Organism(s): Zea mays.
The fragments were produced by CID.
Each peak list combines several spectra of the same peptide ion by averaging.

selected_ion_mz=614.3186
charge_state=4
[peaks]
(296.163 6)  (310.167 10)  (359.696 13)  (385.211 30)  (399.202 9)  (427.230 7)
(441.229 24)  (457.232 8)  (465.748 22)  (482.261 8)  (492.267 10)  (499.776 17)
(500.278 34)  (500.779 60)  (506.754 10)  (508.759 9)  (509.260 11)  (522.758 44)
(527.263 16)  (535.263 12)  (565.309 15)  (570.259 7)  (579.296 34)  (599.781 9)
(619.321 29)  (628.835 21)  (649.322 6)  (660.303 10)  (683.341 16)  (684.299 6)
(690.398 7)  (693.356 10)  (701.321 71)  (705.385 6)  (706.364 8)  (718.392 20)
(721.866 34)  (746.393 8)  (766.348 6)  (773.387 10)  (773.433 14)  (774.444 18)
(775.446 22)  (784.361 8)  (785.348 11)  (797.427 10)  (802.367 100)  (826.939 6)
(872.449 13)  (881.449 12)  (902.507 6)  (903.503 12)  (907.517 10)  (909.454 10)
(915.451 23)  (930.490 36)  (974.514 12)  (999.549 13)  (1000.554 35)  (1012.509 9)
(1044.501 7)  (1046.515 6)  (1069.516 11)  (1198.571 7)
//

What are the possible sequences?
LRDPHVYYLVEGPITSSQSHR
Match probability: 99%

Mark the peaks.
y3 = 399.202, y4 = 527.263, y6 = 701.321, y7 = 802.367, y8 = 915.451, y9 = 1012.509, y9++ = 506.754, y10 = 1069.516, y10++ = 535.263, y11 = 1198.571, y11++ = 599.781, y12++ = 649.322, b3 = 385.211, b4 = 482.261, b5 = 619.321, b5++ = 310.167, b6 = 718.392, b6++ = 359.696, b7 = 881.449, b7++ = 441.229, b8 = 1044.501, b8++ = 522.758, b9++ = 579.296, b10++ = 628.835, b11++ = 693.356, b12++ = 721.866, b14++ = 826.939, y4-H2O = 509.260, y6-NH3 = 684.299, y7-H2O = 784.361, y7-NH3 = 785.348, y16-H2O++ = 909.454, a6 = 690.398, PHVYY internal = 660.303, PHVYYL internal = 773.387

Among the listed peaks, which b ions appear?
b3, b4, b5, b6, b7, b8, b9, b10, b11, b12 and b14.

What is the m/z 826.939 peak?
You are looking at b14++ at m/z 826.939, which corresponds to the first 14 residues (LRDPHVYYLVEGPI), charge 2+.

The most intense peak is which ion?
At m/z 802.367 the ion is y7, which denotes the last 7 residues (TSSQSHR), charge 1+.

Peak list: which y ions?
y3, y4, y6, y7, y8, y9, y10, y11 and y12.